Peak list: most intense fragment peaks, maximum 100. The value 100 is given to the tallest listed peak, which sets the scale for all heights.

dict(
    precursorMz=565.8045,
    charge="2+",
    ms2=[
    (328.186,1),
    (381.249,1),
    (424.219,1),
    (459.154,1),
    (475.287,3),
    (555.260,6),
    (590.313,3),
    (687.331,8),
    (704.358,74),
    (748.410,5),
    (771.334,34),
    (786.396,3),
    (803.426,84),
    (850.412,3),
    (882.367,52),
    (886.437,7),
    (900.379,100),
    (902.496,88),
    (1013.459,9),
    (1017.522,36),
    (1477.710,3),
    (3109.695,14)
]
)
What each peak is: 328.186 [b3] | 475.287 [y4] | 590.313 [y5] | 687.331 [y6-17] | 704.358 [y6] | 786.396 [y7-17] | 803.426 [y7] | 902.496 [y8] | 1017.522 [y9]
Proposed peptides:
#1 IDVVNDNTIK	0.99
Precursor error: -3.1 ppm | Matched intensity: 56% | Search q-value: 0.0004 | From protein: ABC-type transport system, oligopeptide-family extracellular solute-binding protein (oppA, Q18A51) | Residues: 141-150 | Organism: Clostridioides difficile | Neutral mass: 1129.594 Da

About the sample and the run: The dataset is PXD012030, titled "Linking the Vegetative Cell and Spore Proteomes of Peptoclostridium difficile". Source species: Clostridioides difficile 630. Sample details: strain: 630; method: 15N metabolic labelling; ZIC-HILIC fractionation; nanoLC FT-ICR MS/MS. Digestion of the proteins employed trypsin.